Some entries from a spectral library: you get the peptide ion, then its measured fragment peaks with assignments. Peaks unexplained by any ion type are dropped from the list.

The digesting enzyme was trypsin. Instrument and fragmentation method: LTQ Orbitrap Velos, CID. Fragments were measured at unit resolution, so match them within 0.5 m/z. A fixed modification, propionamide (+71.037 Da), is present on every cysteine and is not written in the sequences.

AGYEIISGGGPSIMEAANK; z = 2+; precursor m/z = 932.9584
1218.64[100] y13
1131.62[70] y12
1331.69[43] y14
1017.63[40] y10
960.52[40] y9
1074.58[39] y11
1219.62[34] y13 M+1
663.31[29] y6
905.51[25] b10
1132.57[24] y12 M+1
1332.73[19] y14 M+1
647.37[19] b6
1184.66[16] b13-H2O
534.30[16] b5
848.55[15] b9
1202.67[15] b13
1018.69[14] y10 M+1
734.39[13] b7
1604.91[11] b17
1075.59[10] y11 M+1
403.21[10] b4-H2O or y4
961.56[10] y9 M+1
532.36[9] y5
1533.86[9] b16
887.51[8] b10-H2O
1333.69[8] b14
506.29[7] a5
1200.57[7] y13-H2O
421.18[7] b4
906.62[7] b10 M+1
791.45[7] b8
773.43[6] b8-H2O
1185.72[6] b13-H2O M+1
830.59[6] b9-H2O
1462.78[6] b15
1463.81[5] b15 M+1
776.51[5] y7
716.44[5] b7-H2O
535.29[5] b5 M+1
868.92[4] y17 2+
1203.71[4] b13 M+1
619.46[4] a6
Reliability: secure

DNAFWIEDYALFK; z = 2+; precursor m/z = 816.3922
998.58[100] y8
1184.69[92] y9
885.56[70] y7
1185.67[49] y9 M+1
999.57[43] y8 M+1
886.54[29] y7 M+1
634.36[27] b5
1331.79[26] y10
1332.82[26] y10 M+1
747.41[24] b6
756.41[19] y6
617.23[17] b5-NH3
1338.67[15] b11
730.45[15] b6-NH3
448.21[15] b4
301.16[13] b3
807.76[11] p-H2O 2+
876.49[11] b7
478.30[10] y4
294.14[10] y2
748.43[9] b6 M+1
641.59[9] y5
407.30[9] y3
635.41[8] b5 M+1
1402.68[7] y11
1339.85[7] b11 M+1
1485.79[7] b12
1225.66[7] b10
1403.85[6] y11 M+1
757.36[6] y6 M+1
859.42[6] b7-NH3
731.47[5] b6-NH3 M+1
1208.67[5] b10-NH3
449.29[5] b4 M+1
618.31[5] b5-NH3 M+1
981.58[5] y8-NH3
1486.60[5] b12 M+1
Reliability: secure

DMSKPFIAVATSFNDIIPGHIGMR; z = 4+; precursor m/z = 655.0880
638.29[100] y18 3+
890.52[84] b8
860.62[64] b16-H2O 2+
779.58[56] y14 2+
384.28[52] y7 2+
767.37[46] y7
685.51[36] y12 2+
729.00[31] y13 2+
891.52[26] b8 M+1
530.89[24] b10 2+
989.61[24] b9
768.56[18] y7 M+1
815.34[17] y15 2+ or b23 3+
819.33[17] b7
542.31[12] b5-NH3
Reliability: secure

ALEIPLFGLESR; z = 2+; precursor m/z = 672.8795
918.57[100] y8
314.12[13] b3
427.20[13] b4
919.57[12] y8 M+1
561.32[7] y5
784.34[7] b7
1031.64[7] y9
399.22[6] a4
1160.64[5] y10
459.68[5] y8 2+
516.32[4] y9 2+
637.43[4] b6
708.44[4] y6
580.88[3] y10 2+
954.68[2] b9
1032.68[1] y9 M+1
1161.61[1] y10 M+1
Reliability: secure